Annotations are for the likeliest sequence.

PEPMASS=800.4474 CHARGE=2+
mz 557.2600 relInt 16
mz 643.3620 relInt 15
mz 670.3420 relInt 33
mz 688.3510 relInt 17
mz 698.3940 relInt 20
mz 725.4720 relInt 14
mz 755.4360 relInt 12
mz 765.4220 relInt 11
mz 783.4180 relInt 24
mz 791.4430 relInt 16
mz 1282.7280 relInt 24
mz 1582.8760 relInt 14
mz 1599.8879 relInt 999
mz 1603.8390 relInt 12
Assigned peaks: 698.3940: y12^2, 725.4720: y6, 791.4430: precursor-18^2, 1282.7280: y11, 1599.8879: precursor
First choice: GFLGEQDKLNPILR
How sure: 60%

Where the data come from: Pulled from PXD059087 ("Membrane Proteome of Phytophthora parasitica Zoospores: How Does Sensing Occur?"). Organism of origin: Phytophthora nicotianae. Sample details: material: zoospore flagella membrane fraction; time: zoospore stage; medium: V8 liquid medium, then 2% water agar for 7 days, zoospores released in water; extract: membrane-enriched (Mem-PER), SDS-PAGE gel band in-gel tryptic digest. Proteolytic enzyme: trypsin. The spectra were recorded on timsTOF Pro.